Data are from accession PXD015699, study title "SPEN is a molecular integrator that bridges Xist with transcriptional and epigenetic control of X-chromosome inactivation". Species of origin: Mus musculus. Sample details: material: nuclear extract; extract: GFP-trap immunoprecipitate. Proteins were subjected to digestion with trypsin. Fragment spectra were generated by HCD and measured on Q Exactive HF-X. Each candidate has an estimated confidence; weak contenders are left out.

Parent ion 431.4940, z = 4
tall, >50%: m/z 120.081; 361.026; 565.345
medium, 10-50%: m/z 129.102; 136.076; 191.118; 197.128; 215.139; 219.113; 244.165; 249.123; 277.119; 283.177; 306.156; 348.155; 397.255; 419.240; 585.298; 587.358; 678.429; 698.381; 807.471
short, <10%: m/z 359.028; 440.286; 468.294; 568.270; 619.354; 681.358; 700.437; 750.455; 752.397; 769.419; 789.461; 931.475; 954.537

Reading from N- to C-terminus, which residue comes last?
Lysine, K.

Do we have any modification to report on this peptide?
No, nothing to report.

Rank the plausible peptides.
NGKDLGLAFEIPAHIK
Chance of being right: 99%

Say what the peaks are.
397.255 [y3], 468.294 [y4], 565.345 [y5], 283.177 [y5^2], 678.429 [y6], 807.471 [y7], 954.537 [y8], 585.298 [b6], 698.381 [b7], 769.419 [b8], 129.102 [y1-H2O], 789.461 [y7-H2O], 568.270 [b6-NH3], 681.358 [b7-NH3], 752.397 [b8-NH3], 191.118 [AF-CO internal], 219.113 [AF internal], 249.123 [FE-CO internal], 277.119 [FE internal], 306.156 [PAH internal], 348.155 [AFE internal], 419.240 [IPAH internal], 120.081 [imm. F]

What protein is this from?
ATP-dependent RNA helicase DDX1 (Ddx1, Q91VR5), residues 208 to 223.